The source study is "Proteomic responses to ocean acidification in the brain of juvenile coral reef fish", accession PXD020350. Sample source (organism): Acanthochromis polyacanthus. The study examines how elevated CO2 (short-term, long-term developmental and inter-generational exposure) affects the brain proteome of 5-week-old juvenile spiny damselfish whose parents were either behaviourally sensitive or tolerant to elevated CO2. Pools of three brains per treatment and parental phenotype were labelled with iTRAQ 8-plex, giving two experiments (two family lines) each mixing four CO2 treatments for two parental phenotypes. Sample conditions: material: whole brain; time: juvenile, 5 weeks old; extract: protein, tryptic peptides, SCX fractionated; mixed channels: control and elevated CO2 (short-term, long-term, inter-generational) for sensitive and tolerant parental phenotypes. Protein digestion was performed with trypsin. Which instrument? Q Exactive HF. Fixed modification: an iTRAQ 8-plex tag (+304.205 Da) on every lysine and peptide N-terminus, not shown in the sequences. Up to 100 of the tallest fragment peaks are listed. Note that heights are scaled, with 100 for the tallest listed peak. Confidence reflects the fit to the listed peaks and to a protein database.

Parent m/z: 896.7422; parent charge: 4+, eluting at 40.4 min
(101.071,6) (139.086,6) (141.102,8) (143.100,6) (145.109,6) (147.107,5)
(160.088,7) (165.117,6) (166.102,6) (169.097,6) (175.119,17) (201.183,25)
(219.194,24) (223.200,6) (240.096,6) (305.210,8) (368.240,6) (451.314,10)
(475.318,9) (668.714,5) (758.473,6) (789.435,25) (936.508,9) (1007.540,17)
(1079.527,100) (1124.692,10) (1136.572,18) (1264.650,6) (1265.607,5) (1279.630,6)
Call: GLAQDFAEQPIKDAVITVPAFFNQAER (fairly confident, 90%)
Mods: only the fixed ones
Chemical formula: C149[13C]14H255N41[15N]2O47
Calculated monoisotopic mass: 3582.9296 Da
Explained intensity: 64%
Neutral mass: 3582.940 Da
Peak identities: y9 = 1079.53; b5 = 789.44; b8 = 1136.57; b7 = 1007.54; y1 = 175.12; b6 = 936.51; b2 = 475.32; internal PA-CO = 141.10; intact tag = 305.21; immonium Q = 101.07; y11 = 1279.63; internal PA = 169.10; internal PIKD = 758.47; b9 = 1264.65